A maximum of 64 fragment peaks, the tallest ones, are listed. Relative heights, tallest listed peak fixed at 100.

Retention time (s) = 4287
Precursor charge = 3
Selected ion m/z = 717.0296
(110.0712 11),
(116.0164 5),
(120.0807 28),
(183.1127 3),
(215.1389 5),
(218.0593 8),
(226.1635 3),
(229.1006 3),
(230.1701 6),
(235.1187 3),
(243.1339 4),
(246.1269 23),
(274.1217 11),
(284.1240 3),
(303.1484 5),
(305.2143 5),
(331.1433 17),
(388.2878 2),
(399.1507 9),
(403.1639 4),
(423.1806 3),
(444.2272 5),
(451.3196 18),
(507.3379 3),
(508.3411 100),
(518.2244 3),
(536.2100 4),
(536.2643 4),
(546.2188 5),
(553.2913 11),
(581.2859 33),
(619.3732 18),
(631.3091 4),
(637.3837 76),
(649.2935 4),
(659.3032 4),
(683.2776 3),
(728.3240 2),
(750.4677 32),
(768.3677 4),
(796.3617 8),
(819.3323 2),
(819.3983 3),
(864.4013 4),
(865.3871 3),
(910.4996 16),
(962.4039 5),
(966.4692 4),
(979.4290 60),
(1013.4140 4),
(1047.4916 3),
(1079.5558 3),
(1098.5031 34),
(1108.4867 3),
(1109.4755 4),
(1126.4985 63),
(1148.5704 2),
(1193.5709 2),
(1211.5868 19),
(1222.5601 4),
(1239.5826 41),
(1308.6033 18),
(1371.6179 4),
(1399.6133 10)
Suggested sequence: C[+57.0215]GILHPGEDFLC[+57.0215]LEGK[+304.2071]
Confidence: moderate
Next best: C[+57.0215]GIIHPGEDFLC[+57.0215]LEGK[+304.2071] (very low)
Measured neutral mass: 2148.067 Da
Fragment ions for the leading candidate: 508.3411 = y2, 637.3837 = y3, 1126.4985 = b10, 979.4290 = b9, 1239.5826 = b11, 1098.5031 = a10, 581.2859 = b5, 750.4677 = y4, 120.0807 = imm(F), 246.1269 = int(LC[+57.0215]-CO), 1211.5868 = a11, 451.3196 = y1, 619.3732 = y3-H2O, 331.1433 = b3, 910.4996 = y5, 553.2913 = a5, 110.0712 = imm(H), 274.1217 = int(LC[+57.0215]), 1399.6133 = b12, 399.1507 = int(PGED), 218.0593 = b2, 305.2143 = tag ion, 546.2188 = int(PGEDF), 215.1389 = int(LE-CO), 444.2272 = b4, 303.1484 = a3, 864.4013 = b8, 403.1639 = int(C[+57.0215]LE), 243.1339 = int(LE), 1371.6179 = a12, 659.3032 = int(PGEDFL), 235.1187 = int(HP), 1108.4867 = b10-H2O, 284.1240 = int(PGE), 226.1635 = y1²⁺

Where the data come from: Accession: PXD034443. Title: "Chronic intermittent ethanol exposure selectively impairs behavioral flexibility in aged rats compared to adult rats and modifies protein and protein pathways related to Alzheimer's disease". Sample from Rattus norvegicus. Conditions of this sample: material: hippocampus; time: young adult (8 weeks old at start); tmt mix: ethanol gavage and water gavage rats; fraction: 18. Enzyme: trypsin. The peptides were measured on Q Exactive HF.